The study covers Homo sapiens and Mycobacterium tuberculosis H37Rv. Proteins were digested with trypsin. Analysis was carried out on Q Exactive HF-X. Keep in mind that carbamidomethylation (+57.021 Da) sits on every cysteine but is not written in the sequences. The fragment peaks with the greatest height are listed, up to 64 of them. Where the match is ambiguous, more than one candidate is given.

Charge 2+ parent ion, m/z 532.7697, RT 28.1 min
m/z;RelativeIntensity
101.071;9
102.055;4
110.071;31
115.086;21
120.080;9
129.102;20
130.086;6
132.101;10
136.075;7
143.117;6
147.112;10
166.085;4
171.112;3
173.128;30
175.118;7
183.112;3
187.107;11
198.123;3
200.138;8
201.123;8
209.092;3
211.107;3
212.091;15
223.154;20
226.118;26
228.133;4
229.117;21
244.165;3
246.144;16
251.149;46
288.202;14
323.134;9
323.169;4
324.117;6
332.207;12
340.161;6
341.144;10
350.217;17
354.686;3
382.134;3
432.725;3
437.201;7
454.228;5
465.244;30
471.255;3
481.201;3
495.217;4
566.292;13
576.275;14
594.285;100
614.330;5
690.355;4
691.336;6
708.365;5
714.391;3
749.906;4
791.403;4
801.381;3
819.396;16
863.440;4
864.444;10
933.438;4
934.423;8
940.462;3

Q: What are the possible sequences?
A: HLVDEPQNL (99%)

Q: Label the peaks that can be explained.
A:
101.071 imm. Q
102.055 imm. E
110.071 imm. H
132.101 y1
198.123 int PQ-CO
223.154 a2
226.118 int PQ
228.133 y2-H2O
229.117 y2-NH3
246.144 y2
251.149 b2
332.207 b3-H2O
340.161 int PQN
350.217 b3
454.228 y4-NH3
465.244 b4
471.255 y4
566.292 a5
576.275 b5-H2O
594.285 b5
691.336 b6
791.403 a7
801.381 b7-H2O
819.396 b7
933.438 b8

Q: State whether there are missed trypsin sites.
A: Missed cleavages: none.

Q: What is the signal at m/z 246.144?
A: The peak at m/z 246.144 belongs to y2, i.e. the last 2 residues (NL), charge 1+.

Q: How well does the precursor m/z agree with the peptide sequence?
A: With a calculated m/z of 532.7722, the error comes to -4.7 ppm.

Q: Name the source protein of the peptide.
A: Albumin (ALB, P02769, Bos taurus), residues 402 to 410.